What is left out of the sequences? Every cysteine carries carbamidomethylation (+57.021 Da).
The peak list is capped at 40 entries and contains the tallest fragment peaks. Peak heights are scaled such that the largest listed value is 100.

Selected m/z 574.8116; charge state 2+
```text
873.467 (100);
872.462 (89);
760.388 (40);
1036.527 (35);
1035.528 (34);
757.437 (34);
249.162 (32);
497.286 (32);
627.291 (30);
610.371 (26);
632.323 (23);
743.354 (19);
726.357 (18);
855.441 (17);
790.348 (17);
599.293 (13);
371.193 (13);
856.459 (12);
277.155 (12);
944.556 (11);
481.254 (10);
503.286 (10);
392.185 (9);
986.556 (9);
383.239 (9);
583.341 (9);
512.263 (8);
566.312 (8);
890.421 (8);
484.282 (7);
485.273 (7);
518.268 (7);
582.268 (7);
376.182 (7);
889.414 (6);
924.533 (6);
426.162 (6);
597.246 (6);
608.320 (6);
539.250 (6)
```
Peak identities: {"383.239": "y3 +HVK", "497.286": "y4 +N", "610.371": "y5 +I", "757.437": "y6 +F", "872.462": "y7 +D", "1035.528": "y8 +Y", "518.268": "y8^2+", "277.155": "b2 +LY", "392.185": "b3 +D", "539.250": "b4 +F", "855.441": "y7-NH3", "249.162": "a2", "512.263": "int(FINH)", "1036.527": "y8 isotope"}
Interpretation: LYDFINHVK
Estimated confidence: high
Formula: C55H81N13O14
Calculated mass: 1147.6026 Da
Backbone bonds with an ion: 6 of 8
Neutral mass: 1147.609 Da
Order not fixed by the main ion series: H7-K9

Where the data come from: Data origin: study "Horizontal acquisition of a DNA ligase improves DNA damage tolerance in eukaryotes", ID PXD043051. Origin (species): Adineta vaga. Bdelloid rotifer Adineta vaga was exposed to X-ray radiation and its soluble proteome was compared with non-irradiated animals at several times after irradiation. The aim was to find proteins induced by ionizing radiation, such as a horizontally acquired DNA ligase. Proteolysis was carried out with trypsin. The instrument in this experiment was timsTOF Pro.